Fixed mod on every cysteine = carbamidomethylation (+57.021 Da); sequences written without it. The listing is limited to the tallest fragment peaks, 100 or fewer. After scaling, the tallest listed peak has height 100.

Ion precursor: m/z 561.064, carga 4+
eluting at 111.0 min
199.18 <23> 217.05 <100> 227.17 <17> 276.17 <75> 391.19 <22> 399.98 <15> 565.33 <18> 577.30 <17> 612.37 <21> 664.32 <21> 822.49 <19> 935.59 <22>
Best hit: ALLKDAPLLILDEATSSVDTR
How sure: high, 85%
Modified residues: none
Molecular formula: C98H169N25O34
Theoretical neutral mass: 2240.2264 Da
Matched intensity: 64%
Cleavages seen: 7 of 20
Species: Streptococcus mutans
Order not shown by the fragments: A1-A6, P7-L8, I10-T15, S17-V18, T20-R21
Labelled peaks: 276.17 y(2) | 391.19 y(3) | 577.30 y(5) | 664.32 y(6) | 612.37 b(6) | 822.49 b(8) | 935.59 b(9) | 199.18 int. LL-CO | 227.17 int. LL

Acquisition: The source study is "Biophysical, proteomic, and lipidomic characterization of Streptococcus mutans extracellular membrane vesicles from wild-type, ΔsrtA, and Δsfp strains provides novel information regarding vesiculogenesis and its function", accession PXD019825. Species sampled: Streptococcus mutans serotype C. Sample details: material: cytoplasmic membrane; medium: Terleckyj defined medium; genotype: srtA deletion. Enzyme used for proteolysis: trypsin. MS/MS acquired on Q Exactive HF.